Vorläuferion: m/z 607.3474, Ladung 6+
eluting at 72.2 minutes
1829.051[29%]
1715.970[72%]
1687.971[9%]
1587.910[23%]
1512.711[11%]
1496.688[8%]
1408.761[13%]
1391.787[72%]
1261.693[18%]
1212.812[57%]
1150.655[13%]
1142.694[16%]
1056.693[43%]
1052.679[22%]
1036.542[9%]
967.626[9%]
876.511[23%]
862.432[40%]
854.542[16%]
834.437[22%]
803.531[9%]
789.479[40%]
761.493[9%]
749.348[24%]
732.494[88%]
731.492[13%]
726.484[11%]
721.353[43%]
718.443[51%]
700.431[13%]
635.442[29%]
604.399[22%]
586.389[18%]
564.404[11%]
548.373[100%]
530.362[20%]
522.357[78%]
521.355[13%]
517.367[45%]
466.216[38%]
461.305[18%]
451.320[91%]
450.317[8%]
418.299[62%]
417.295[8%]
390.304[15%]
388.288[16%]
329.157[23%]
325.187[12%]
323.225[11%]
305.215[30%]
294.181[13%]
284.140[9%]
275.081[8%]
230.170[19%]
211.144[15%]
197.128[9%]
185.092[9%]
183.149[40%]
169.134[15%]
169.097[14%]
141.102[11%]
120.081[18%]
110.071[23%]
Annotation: 451.32 is y1, 548.37 is y2, 1142.69 is y8, 329.16 is b3, 466.22 is b4, 749.35 is b6, 862.43 is b7, 1391.79 is b9, 1587.91 is b11, 1715.97 is b12, 1829.05 is b13, 530.36 is y2-H2O, 721.35 is a6, 834.44 is a7, 1687.97 is a12, 294.18 is internal PPV, 325.19 is internal PVQ, 726.48 is internal PK[TMTpro]PV, 854.54 is internal PK[TMTpro]PVQ, 967.63 is internal PK[TMTpro]PVQI, 110.07 is Imm-H, 305.22 is tag ion
Candidate: RGDHPWIPK[TMTpro]PVQIPATSQPSPPVLGMPK[TMTpro]
Match confidence: 0.90
Mods: a TMTpro tag on K9 and a TMTpro tag on K28; Explained intensity: 43%; Residues whose order the peaks leave open: R1-D3, P5-W6, P8-K9, P10-V11, P14-S20, P21-M26

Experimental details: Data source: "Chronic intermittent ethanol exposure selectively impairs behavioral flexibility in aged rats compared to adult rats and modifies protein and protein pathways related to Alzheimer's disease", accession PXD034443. The sample under study is from Rattus norvegicus. Enzymatic digestion was performed using trypsin. For these measurements the instrument was Q Exactive HF.